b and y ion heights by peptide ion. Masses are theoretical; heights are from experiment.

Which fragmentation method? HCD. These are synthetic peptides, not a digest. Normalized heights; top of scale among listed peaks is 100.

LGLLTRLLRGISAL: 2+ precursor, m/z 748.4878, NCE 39
```
132.10/15 [y1]
171.11/23 [b2]
203.14/11 [y2]
284.20/39 [b3]
290.17/3 [y3]
384.26/1 [b7(2+)]
397.28/2 [b4]
498.33/2 [b5]
499.83/1 [y9(2+)]
518.85/11 [b9(2+)]
547.36/6 [b10(2+)]
550.35/5 [y10(2+)]
603.91/3 [b11(2+)]
606.89/3 [y11(2+)]
616.38/7 [y6]
647.42/7 [b12(2+)]
654.43/9 [b6]
682.94/7 [b13(2+)]
691.95/100 [y13(2+)]
729.46/12 [y7]
842.55/14 [y8]
880.60/7 [b8]
1093.72/1 [b10]
1099.69/2 [y10]
1206.80/1 [b11]
```

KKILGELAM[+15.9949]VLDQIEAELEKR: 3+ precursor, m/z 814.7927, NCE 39
```
129.10/76 [b2(2+)]
175.12/100 [y1]
242.19/4 [b4(2+)]
257.20/18 [b2]
303.21/50 [y2]
370.28/18 [b3]
373.21/3 [y6(2+)]
427.28/5 [b8(2+)]
432.26/12 [y3]
483.37/13 [b4]
500.80/21 [b9(2+)]
545.34/26 [y4]
550.33/8 [b10(2+)]
664.39/4 [b12(2+)]
669.43/15 [b6]
674.38/22 [y5]
745.42/53 [y6]
782.51/11 [b7]
853.55/19 [b8]
874.46/87 [y7]
987.55/34 [y8]
1000.59/18 [b9]
1115.61/25 [y9]
1230.63/32 [y10]
1343.72/12 [y11]
```

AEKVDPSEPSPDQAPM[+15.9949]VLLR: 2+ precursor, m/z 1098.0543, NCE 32
```
175.12/11 [y1]
201.09/6 [b2]
329.18/11 [b3]
401.29/5 [y3]
428.25/45 [b4]
543.28/100 [b5]
578.31/4 [y10(2+)]
640.33/5 [b6]
670.36/8 [y12(2+)]
727.36/11 [b7]
744.44/12 [y6]
815.48/9 [y7]
826.92/12 [y15(2+)]
856.40/43 [b8]
943.54/16 [y8]
998.01/5 [y18(2+)]
1155.62/12 [y10]
1252.57/8 [b12]
1339.70/65 [y12]
1451.66/8 [b14]
1555.78/6 [y14]
1652.83/41 [y15]
1767.86/11 [y16]
```

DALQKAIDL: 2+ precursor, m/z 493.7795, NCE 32
```
132.10/89 [y1]
187.07/89 [b2]
247.13/100 [y2]
300.16/47 [b3]
360.21/4 [y3]
400.75/13 [y7(2+)]
431.25/2 [y4]
556.31/47 [b5]
559.34/67 [y5]
627.35/92 [b6]
687.40/51 [y6]
740.43/34 [b7]
800.49/23 [y7]
855.46/33 [b8]
```

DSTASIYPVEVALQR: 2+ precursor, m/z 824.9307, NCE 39
```
175.12/16 [y1]
203.07/5 [b2]
303.18/4 [y2]
304.11/5 [b3]
375.15/4 [b4]
416.26/4 [y3]
456.27/3 [y8(2+)]
462.18/4 [b5]
487.30/9 [y4]
575.27/1 [b6]
586.37/16 [y5]
715.41/9 [y6]
814.48/7 [y7]
911.53/100 [y8]
1074.59/68 [y9]
1187.68/14 [y10]
1274.71/18 [y11]
1345.75/3 [y12]
```

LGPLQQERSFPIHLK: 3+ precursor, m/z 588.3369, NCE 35
```
147.11/75 [y1]
171.11/56 [b2]
260.20/37 [y2]
268.17/25 [b3]
397.26/23 [y3]
509.31/10 [b5]
563.82/9 [y9(2+)]
607.39/16 [y5]
627.34/11 [b11(2+)]
627.85/33 [y10(2+)]
683.88/10 [b12(2+)]
691.88/67 [y11(2+)]
748.42/100 [y12(2+)]
752.41/13 [b13(2+)]
796.95/32 [y13(2+)]
825.46/68 [y14(2+)]
1253.66/11 [b11]
```

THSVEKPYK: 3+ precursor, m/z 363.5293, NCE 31
```
147.11/67 [y1]
204.12/28 [y3(2+)]
239.11/96 [b2]
310.18/66 [y2]
326.15/42 [b3]
407.23/100 [y3]
425.21/10 [b4]
664.37/10 [y5]
```

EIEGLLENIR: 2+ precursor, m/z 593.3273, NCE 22
```
175.12/8 [y1]
243.13/27 [b2]
288.20/5 [y2]
322.69/2 [y5(2+)]
372.18/9 [b3]
379.23/2 [y6(2+)]
402.25/20 [y3]
407.74/3 [y7(2+)]
429.20/8 [b4]
472.26/23 [y8(2+)]
528.81/3 [y9(2+)]
531.29/57 [y4]
542.28/13 [b5]
644.37/100 [y5]
655.37/6 [b6]
757.46/11 [y6]
784.41/2 [b7]
814.48/50 [y7]
898.45/1 [b8]
943.52/53 [y8]
1011.54/1 [b9]
```

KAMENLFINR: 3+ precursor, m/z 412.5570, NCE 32
```
175.12/89 [y1]
200.14/5 [b2]
289.16/30 [y2]
331.18/11 [b3]
402.25/100 [y3]
460.22/14 [b4]
549.31/71 [y4]
574.27/18 [b5]
687.35/14 [b6]
```